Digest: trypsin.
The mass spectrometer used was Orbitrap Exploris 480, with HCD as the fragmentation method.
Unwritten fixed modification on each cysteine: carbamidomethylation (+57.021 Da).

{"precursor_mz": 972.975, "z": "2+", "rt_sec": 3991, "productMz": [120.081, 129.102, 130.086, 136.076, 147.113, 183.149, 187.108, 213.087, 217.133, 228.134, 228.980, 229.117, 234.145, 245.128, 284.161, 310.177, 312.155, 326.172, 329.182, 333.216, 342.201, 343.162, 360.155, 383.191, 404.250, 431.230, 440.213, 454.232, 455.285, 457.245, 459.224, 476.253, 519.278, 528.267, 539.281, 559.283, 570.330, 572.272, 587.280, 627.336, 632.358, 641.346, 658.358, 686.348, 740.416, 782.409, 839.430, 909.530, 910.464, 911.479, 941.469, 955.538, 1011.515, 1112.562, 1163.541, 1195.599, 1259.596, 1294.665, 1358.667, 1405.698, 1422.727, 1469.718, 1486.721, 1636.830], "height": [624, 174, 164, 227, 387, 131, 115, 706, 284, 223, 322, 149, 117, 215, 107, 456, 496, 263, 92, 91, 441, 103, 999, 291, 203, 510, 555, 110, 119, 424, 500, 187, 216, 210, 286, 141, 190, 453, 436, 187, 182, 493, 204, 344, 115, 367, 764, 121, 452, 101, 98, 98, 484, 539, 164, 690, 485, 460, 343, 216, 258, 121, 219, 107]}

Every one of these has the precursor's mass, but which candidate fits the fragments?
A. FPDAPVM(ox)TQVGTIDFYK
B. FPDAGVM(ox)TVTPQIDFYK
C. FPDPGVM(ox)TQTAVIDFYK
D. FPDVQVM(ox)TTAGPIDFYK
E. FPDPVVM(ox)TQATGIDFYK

D (FPDVQVM(ox)TTAGPIDFYK). b and y ions matched to peaks: 6 for A, 10 for B, 6 for C, 18 for D and 6 for E.

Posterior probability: 99%
Assignments: 147.11 y1 | 310.18 y2 | 457.25 y3 | 572.27 y4 | 782.41 y6 | 839.43 y7 | 910.46 y8 | 1011.52 y9 | 1112.56 y10 | 1259.60 y11 | 1358.67 y12 | 1486.72 y13 | 245.13 b2 | 360.16 b3 | 459.22 b4 | 587.28 b5 | 686.35 b6 | 1163.54 b11 | 129.10 y1-H2O | 130.09 y1-NH3 | 440.21 y3-NH3 | 1195.60 y11-CH4SO | 1294.67 y12-CH4SO | 1422.73 y13-CH4SO | 1636.83 y15-CH4SO | 217.13 a2 | 431.23 a4 | 559.28 a5 | 658.36 a6 | 213.09 int. PD | 228.13 int. VQ | 229.12 int. ID | 312.16 int. PDV | 326.17 int. PID | 343.16 int. DVQ | 383.19 int. GPID | 539.28 int. PDVQV | 120.08 immonium F | 136.08 immonium Y